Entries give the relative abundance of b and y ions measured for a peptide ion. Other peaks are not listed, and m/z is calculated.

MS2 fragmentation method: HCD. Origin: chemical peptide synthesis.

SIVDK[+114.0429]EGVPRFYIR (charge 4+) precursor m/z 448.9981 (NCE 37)
* [175.119, 0.51] "y1"
* [201.123, 0.34] "b2"
* [288.203, 0.04] "y2"
* [426.248, 0.43] "y6^2+"
* [451.266, 0.05] "y3"
* [475.782, 0.04] "y7^2+"
* [504.293, 1.00] "y8^2+"
* [568.814, 0.91] "y9^2+"
* [569.318, 0.49] "y13^3+"
* [598.335, 0.11] "y4"
* [689.883, 0.42] "y10^2+"
* [747.397, 0.53] "y11^2+"
* [851.489, 0.05] "y6"

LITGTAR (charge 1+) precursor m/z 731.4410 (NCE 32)
* [175.119, 1.00] "y1"
* [227.175, 0.25] "b2"
* [246.156, 0.12] "y2"
* [328.223, 0.10] "b3"
* [385.245, 0.09] "b4"
* [404.225, 0.15] "y4"
* [486.292, 0.12] "b5"
* [505.273, 0.13] "y5"

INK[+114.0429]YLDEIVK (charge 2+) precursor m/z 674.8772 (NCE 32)
* [147.113, 0.29] "y1"
* [228.134, 0.15] "b2"
* [246.181, 0.27] "y2"
* [359.265, 0.11] "y3"
* [470.272, 0.28] "b3"
* [488.308, 0.20] "y4"
* [561.314, 0.38] "y8^2+"
* [603.335, 0.29] "y5"
* [618.335, 0.38] "y9^2+"
* [633.336, 0.08] "b4"
* [716.419, 0.51] "y6"
* [746.420, 0.03] "b5"
* [861.446, 0.04] "b6"
* [879.482, 1.00] "y7"
* [990.489, 0.14] "b7"
* [1103.573, 0.06] "b8"
* [1121.620, 0.34] "y8"
* [1202.642, 0.02] "b9"
* [1235.663, 0.14] "y9"

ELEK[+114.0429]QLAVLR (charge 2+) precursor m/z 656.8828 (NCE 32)
* [175.119, 0.27] "y1"
* [243.134, 0.13] "b2"
* [288.203, 0.40] "y2"
* [387.271, 0.38] "y3"
* [458.309, 0.76] "y4"
* [471.298, 0.22] "y7^2+"
* [535.819, 0.09] "y8^2+"
* [571.393, 0.77] "y5"
* [592.362, 0.05] "y9^2+"
* [614.314, 0.04] "b4"
* [699.451, 1.00] "y6"
* [742.373, 0.02] "b5"
* [855.457, 0.02] "b6"
* [926.494, 0.01] "b7"
* [941.589, 0.37] "y7"
* [1025.563, 0.02] "b8"
* [1070.632, 0.30] "y8"

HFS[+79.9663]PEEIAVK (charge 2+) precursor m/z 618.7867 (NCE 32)
* [147.113, 0.93] "y1"
* [246.181, 0.42] "y2"
* [285.135, 1.00] "b2"
* [317.218, 0.36] "y3"
* [404.139, 0.06] "b6^2+"
* [430.302, 0.22] "y4"
* [452.133, 0.18] "b3"
* [460.681, 0.10] "b7^2+"
* [559.345, 0.13] "y5"
* [678.228, 0.16] "b5"
* [785.440, 0.69] "y7"
* [807.271, 0.97] "b6"
* [920.355, 0.52] "b7"
* [952.439, 0.10] "y8"
* [991.392, 0.63] "b8"
* [1090.460, 0.13] "b9"
* [1099.507, 0.11] "y9"

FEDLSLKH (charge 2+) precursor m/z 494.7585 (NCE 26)
* [156.077, 0.72] "y1"
* [277.118, 0.81] "b2"
* [284.172, 0.15] "y2"
* [299.190, 0.02] "y5^2+"
* [356.703, 0.15] "y6^2+"
* [392.145, 0.49] "b3"
* [397.256, 0.08] "y3"
* [421.224, 0.21] "y7^2+"
* [484.288, 0.39] "y4"
* [505.229, 0.06] "b4"
* [592.261, 0.06] "b5"
* [597.372, 0.23] "y5"
* [705.345, 0.05] "b6"
* [712.399, 1.00] "y6"
* [833.440, 0.03] "b7"
* [841.441, 0.25] "y7"

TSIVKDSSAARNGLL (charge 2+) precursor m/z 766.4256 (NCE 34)
* [189.087, 0.22] "b2"
* [302.171, 0.37] "b3"
* [401.239, 0.08] "b4"
* [566.309, 0.25] "y11^2+"
* [572.352, 0.06] "y5"
* [615.844, 0.15] "y12^2+"
* [643.389, 0.09] "y6"
* [644.361, 0.09] "b6"
* [672.386, 0.06] "y13^2+"
* [714.426, 0.09] "y7"
* [715.902, 0.07] "y14^2+"
* [801.458, 0.17] "y8"
* [888.490, 0.64] "y9"
* [1003.517, 1.00] "y10"
* [1131.612, 0.80] "y11"
* [1230.680, 0.35] "y12"
* [1343.764, 0.05] "y13"

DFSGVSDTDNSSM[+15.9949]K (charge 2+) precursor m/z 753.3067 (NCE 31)
* [147.113, 0.05] "y1"
* [263.103, 0.31] "b2"
* [294.148, 0.04] "y2"
* [350.135, 0.10] "b3"
* [381.180, 0.07] "y3"
* [407.156, 0.18] "b4"
* [468.212, 0.05] "y4"
* [506.225, 0.09] "b5"
* [582.255, 0.11] "y5"
* [697.282, 0.05] "y6"
* [798.330, 0.15] "y7"
* [913.357, 0.20] "y8"
* [1000.389, 1.00] "y9"
* [1099.457, 0.10] "y10"
* [1156.479, 0.17] "y11"
* [1243.511, 0.16] "y12"

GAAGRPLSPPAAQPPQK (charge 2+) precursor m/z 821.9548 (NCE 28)
* [147.113, 0.01] "y1"
* [257.124, 0.01] "b4"
* [372.224, 0.07] "y3"
* [413.226, 0.08] "b5"
* [452.754, 0.02] "b10^2+"
* [469.277, 0.94] "y4"
* [488.272, 0.03] "b11^2+"
* [523.791, 0.04] "b12^2+"
* [587.820, 0.05] "b13^2+"
* [597.336, 0.02] "y5"
* [623.362, 0.03] "b7"
* [636.346, 0.05] "b14^2+"
* [668.373, 0.02] "y6"
* [710.394, 0.11] "b8"
* [748.902, 0.02] "b16^2+"
* [757.926, 0.03] "y15^2+"
* [836.462, 0.01] "y8"
* [933.515, 0.10] "y9"
* [975.537, 0.03] "b11"
* [1020.547, 0.02] "y10"
* [1046.574, 0.13] "b12"
* [1174.633, 1.00] "b13"
* [1230.684, 0.06] "y12"
* [1496.797, 0.01] "b16"

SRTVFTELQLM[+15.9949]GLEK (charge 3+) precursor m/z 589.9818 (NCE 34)
* [147.113, 0.19] "y1"
* [244.140, 0.02] "b2"
* [276.155, 0.11] "y2"
* [297.152, 0.01] "y5^2+"
* [345.188, 0.03] "b3"
* [346.690, 0.04] "b6^2+"
* [353.694, 0.02] "y6^2+"
* [389.239, 0.03] "y3"
* [411.211, 0.05] "b7^2+"
* [417.723, 0.01] "y7^2+"
* [444.257, 0.21] "b4"
* [446.261, 0.25] "y4"
* [467.753, 0.01] "b8^2+"
* [474.265, 0.03] "y8^2+"
* [588.325, 0.01] "b10^2+"
* [591.325, 0.29] "b5"
* [593.296, 0.30] "y5"
* [692.373, 0.21] "b6"
* [706.380, 0.42] "y6"
* [762.903, 0.03] "y13^2+"
* [821.415, 1.00] "b7"
* [834.439, 0.23] "y7"
* [934.499, 0.18] "b8"
* [947.523, 0.10] "y8"
* [1062.558, 0.10] "b9"
* [1076.566, 0.02] "y9"
* [1379.699, 0.01] "b12"

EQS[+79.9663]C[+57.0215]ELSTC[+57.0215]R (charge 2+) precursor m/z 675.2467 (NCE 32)
* [175.119, 0.10] "y1"
* [258.108, 0.06] "b2"
* [335.150, 0.15] "y2"
* [436.197, 0.31] "y3"
* [463.197, 0.02] "y7^2+"
* [523.229, 1.00] "y4"
* [636.313, 0.69] "y5"
* [765.356, 0.33] "y6"
* [925.387, 0.18] "y7"
* [1092.385, 0.08] "y8"

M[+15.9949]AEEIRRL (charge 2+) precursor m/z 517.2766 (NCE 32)
* [132.102, 0.04] "y1"
* [219.080, 0.41] "b2"
* [279.198, 0.78] "y4^2+"
* [288.203, 0.33] "y2"
* [343.719, 1.00] "y5^2+"
* [348.122, 0.25] "b3"
* [408.240, 0.19] "y6^2+"
* [443.759, 0.51] "y7^2+"
* [451.729, 0.65] "b7^2+"
* [477.165, 0.13] "b4"
* [557.388, 0.18] "y4"
* [746.350, 0.09] "b6"
* [815.473, 0.09] "y6"

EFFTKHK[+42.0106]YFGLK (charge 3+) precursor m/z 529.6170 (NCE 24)
* [147.113, 0.09] "y1"
* [277.118, 0.06] "b2"
* [399.231, 0.05] "y6^2+"
* [464.287, 0.02] "y4"
* [467.761, 0.08] "y7^2+"
* [531.808, 0.13] "y8^2+"
* [582.332, 0.38] "y9^2+"
* [627.350, 0.08] "y5"
* [655.866, 1.00] "y10^2+"
* [720.869, 0.09] "b11^2+"
* [729.401, 0.11] "y11^2+"
* [797.456, 0.07] "y6"
* [934.515, 0.04] "y7"

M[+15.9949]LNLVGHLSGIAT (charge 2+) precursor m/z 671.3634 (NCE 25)
* [120.066, 0.28] "y1"
* [191.103, 1.00] "y2"
* [261.127, 0.54] "b2"
* [304.187, 0.03] "y3"
* [361.208, 0.04] "y4"
* [375.170, 0.27] "b3"
* [391.205, 0.01] "b7^2+"
* [447.747, 0.03] "b8^2+"
* [448.240, 0.04] "y5"
* [488.254, 0.26] "b4"
* [491.263, 0.06] "b9^2+"
* [519.774, 0.54] "b10^2+"
* [561.324, 0.02] "y6"
* [576.316, 0.49] "b11^2+"
* [587.322, 0.14] "b5"
* [597.846, 0.10] "y12^2+"
* [611.834, 0.46] "b12^2+"
* [644.344, 0.01] "b6"
* [698.383, 0.02] "y7"
* [755.405, 0.16] "y8"
* [781.403, 0.03] "b7"
* [854.473, 0.11] "y9"
* [894.487, 0.06] "b8"
* [967.557, 0.06] "y10"
* [981.519, 0.08] "b9"
* [1038.540, 0.36] "b10"
* [1081.600, 0.15] "y11"
* [1151.624, 0.39] "b11"
* [1194.684, 0.01] "y12"
* [1222.661, 0.06] "b12"